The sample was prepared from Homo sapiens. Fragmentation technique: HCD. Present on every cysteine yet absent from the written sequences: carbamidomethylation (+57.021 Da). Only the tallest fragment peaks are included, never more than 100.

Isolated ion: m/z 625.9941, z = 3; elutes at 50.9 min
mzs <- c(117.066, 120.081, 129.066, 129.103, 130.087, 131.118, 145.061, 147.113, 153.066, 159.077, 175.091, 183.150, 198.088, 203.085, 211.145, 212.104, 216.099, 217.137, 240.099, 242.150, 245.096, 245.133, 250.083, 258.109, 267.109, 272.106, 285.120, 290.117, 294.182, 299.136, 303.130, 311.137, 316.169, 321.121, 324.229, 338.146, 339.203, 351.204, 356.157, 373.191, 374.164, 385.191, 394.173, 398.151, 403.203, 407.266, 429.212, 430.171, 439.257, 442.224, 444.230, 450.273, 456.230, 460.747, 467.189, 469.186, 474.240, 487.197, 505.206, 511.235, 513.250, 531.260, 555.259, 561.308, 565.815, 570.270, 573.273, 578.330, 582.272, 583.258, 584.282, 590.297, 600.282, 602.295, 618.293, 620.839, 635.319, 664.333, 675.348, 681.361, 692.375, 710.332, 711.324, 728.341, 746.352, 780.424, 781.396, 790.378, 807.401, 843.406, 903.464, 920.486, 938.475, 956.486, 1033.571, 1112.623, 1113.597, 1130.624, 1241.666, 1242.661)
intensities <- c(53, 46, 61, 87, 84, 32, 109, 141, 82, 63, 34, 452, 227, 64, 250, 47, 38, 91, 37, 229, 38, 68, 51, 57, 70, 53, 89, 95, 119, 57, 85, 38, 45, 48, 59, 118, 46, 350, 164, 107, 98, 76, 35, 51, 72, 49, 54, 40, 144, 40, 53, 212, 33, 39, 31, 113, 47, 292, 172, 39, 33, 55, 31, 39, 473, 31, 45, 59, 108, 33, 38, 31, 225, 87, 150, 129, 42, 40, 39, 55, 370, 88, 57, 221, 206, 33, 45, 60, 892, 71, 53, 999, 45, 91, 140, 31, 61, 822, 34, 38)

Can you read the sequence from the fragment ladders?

With m/z 625.9941 and charge 3+, the precursor has a neutral mass of 1874.960 Da.

y series from the C-terminal end, starting value H2O + H+ (19.018):
y1 147.113: +128.095 = K
y2 294.182: +147.069 = F
y3 351.204: +57.022 = G
y4 450.273: +99.069 = V
y5 578.330: +128.057 = Q
y6 692.375: +114.045 = N
y7 807.401: +115.026 = D
y8 920.486: +113.085 = L/I
y9 1033.571: +113.085 = L/I
y10 1130.624: +97.053 = P
Step from the final y ion to the whole peptide (MH+): 745.34 = a gap of unknown composition

Series: b; read from: N-terminus; start: a proton (1.007):
b2 145.061: +144.054 = a gap that could be G + S
b3 216.099: +71.038 = A
b4 303.130: +87.031 = S
b5 374.164: +71.034 = A
b6 505.206: +131.042 = M
b7 618.293: +113.087 = L/I
b8 746.352: +128.059 = Q
b9 843.406: +97.054 = P
b10 956.486: +113.080 = L/I

Partial sequence: (144.054 Da)ASAMLQPLLDNQVGFK. Any L could be I.

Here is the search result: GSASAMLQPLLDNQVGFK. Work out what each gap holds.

144.054 Da is GS, whose residues add up to 144.053.
The peptide's calculated mass is 1874.956 Da.

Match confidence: 99%
Fragment matches:
y1 147.11
y2 294.18
y3 351.20
y4 450.27
y5 578.33
y6 692.38
y7 807.40
y8 920.49
y8²⁺ 460.75
y9 1033.57
y10 1130.62
y10²⁺ 565.82
b2 145.06
b3 216.10
b4 303.13
b5 374.16
b6 505.21
b7 618.29
b8 746.35
b9 843.41
b10 956.49
y1-H2O 129.10
y1-NH3 130.09
y5-NH3 561.31
y6-NH3 675.35
y7-NH3 790.38
y8-NH3 903.46
y10-NH3 1113.60
y11-NH3 1241.67
y11-H2O²⁺ 620.84
b3-H2O 198.09
b4-H2O 285.12
b5-H2O 356.16
b6-H2O 487.20
b7-H2O 600.28
b8-H2O 728.34
b10-H2O 938.48
a2 117.07
a7 590.30
int SA 159.08
int AM-CO 175.09
int PL-CO 183.15
int AM 203.09
int PL 211.15
int ML-CO 217.14
int LQ 242.15
int ML 245.13
int SAM-H2O 272.11
int SAM 290.12
int AML 316.17
int PLL 324.23
int LQP 339.20
int MLQ 373.19
int SAML 403.20
int PLLD 439.26
int AMLQ 444.23
int PLLDNQ 681.36
immonium F 120.08
y11-NH3 iso1 1242.66